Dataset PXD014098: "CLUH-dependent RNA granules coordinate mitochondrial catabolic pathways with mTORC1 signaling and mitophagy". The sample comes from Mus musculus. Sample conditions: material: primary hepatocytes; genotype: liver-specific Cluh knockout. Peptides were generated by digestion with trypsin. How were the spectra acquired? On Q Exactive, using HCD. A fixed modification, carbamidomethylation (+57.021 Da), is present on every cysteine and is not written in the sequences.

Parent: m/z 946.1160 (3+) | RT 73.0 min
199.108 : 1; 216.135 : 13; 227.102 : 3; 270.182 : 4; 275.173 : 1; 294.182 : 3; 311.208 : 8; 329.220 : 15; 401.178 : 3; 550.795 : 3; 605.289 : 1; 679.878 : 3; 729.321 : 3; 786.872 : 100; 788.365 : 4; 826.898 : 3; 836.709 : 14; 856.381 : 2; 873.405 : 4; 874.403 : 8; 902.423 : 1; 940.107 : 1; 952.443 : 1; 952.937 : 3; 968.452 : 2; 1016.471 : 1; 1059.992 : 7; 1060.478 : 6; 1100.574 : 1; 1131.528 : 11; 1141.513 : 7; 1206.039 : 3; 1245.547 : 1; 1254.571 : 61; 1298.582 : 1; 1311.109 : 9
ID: SKLPEYSQTAEEEEDQETPSRNLR
Estimated probability: 90%
Molecular formula: C117H186N34O48 | Intensity explained: 50% | Precursor neutral mass: 2835.326 Da | Residues the ladder does not order: S1-K2, T9-D15, Q16-R24
Peak annotations: 1100.574 -> y(9), 550.795 -> y(9)++, 952.443 -> y(16)++, 1016.471 -> y(17)++, 1059.992 -> y(18)++, 1141.513 -> y(19)++, 1206.039 -> y(20)++, 1254.571 -> y(21)++, 836.709 -> y(21)+++, 1311.109 -> y(22)++, 874.403 -> y(22)+++, 216.135 -> b(2), 329.220 -> b(3), 1245.547 -> y(21)-H2O++, 199.108 -> b(2)-NH3, 311.208 -> b(3)-H2O, 940.107 -> precursor-H2O+++, 227.102 -> internal PE